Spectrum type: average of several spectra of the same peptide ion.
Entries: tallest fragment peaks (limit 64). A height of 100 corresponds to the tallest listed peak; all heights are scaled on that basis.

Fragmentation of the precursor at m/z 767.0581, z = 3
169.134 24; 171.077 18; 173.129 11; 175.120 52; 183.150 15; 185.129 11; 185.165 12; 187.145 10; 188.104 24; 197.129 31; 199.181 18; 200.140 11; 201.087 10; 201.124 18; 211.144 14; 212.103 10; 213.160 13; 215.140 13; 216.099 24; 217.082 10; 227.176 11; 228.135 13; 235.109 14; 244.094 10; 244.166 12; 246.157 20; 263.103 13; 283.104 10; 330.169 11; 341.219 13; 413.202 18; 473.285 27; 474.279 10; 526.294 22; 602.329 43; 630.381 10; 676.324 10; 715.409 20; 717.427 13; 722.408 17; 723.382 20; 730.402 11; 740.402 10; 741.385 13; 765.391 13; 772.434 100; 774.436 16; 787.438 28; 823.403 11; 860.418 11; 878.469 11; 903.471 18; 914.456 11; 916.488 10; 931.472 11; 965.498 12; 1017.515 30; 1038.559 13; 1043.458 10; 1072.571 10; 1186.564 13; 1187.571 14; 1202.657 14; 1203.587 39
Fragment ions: y1 +R 175.120, y2 +A 246.157, y4 +NL 473.285, y5 +E 602.329, y6 +L 715.409, y7 +G 772.434, y8 +M 903.471, y9 +N 1017.515, y11 +GE 1203.587, b2 +NT 216.099, b7 741.385, y11-NH3 1186.564, b9-H2O 965.498, a2 188.104, int. PV-CO 169.134, int. LA 185.129, int. PV 197.129, int. LI-CO 199.181, int. NL-CO 200.140, int. SE 217.082, int. LI 227.176, int. NL 228.135, int. EN 244.094, int. SEL 330.169, int. PVSE 413.202, int. PVSEL 526.294, y11-NH3 iso1 1187.571
Sequences that fit: {"NTPVSELIT(fo)LGENMGLENLAR": "medium", "NTPVS(fo)ELITLGENMGLENLAR": "very low", "(fo)-NTPVSELITLGENMGLENLAR": "very low", "NT(fo)PVSELITLGENMGLENLAR": "very low"}
The doubt is over which residue is modified.
Protein: Transcription termination factor Rho (rho, P0AG30) | Position in protein: 8-28 | Taxon: Escherichia coli

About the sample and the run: The biological source of the sample is Escherichia coli. Acquired with HCD fragmentation.